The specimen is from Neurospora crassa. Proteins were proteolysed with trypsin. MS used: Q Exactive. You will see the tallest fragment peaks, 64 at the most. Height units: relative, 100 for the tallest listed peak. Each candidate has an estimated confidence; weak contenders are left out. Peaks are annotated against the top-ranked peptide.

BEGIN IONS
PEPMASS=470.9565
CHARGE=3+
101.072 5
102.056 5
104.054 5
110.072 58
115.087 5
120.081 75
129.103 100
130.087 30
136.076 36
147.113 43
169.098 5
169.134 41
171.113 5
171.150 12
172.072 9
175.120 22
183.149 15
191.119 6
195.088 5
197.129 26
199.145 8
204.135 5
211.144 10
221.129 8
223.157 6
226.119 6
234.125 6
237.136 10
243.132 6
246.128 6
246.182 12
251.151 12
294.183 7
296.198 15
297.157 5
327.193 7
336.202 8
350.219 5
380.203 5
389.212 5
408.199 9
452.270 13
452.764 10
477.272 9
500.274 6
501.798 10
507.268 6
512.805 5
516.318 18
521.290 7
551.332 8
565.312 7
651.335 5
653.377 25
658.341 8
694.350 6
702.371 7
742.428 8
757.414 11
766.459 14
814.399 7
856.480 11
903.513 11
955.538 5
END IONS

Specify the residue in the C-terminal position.
Lysine (K)

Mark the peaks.
147.113 y1 +K | 246.182 y2 +V | 516.318 y6 | 653.377 y7 +H | 327.193 y7++ | 766.459 y8 +L | 903.513 y9 +H | 452.270 y9++ | 501.798 y10++ +V | 551.332 y11++ +V | 211.144 b2 +LP | 129.103 y1-H2O | 130.087 y1-NH3 | 183.149 a2 | 172.072 int. GGG | 296.198 int. PVV | 336.202 int. VVH | 350.219 int. VHL | 110.072 immonium H

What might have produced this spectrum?
LPVVVHLHGGGVVK
Probability: 99%

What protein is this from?
Carboxylesterase type B domain-containing protein (NCU04930, V5IPT2), residues 133 to 146.

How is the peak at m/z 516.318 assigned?
The peak at m/z 516.318 is the ion y6, which here means the last 6 residues (GGGVVK), charge 1+.

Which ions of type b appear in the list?
b2.

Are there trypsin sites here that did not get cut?
Count: 0.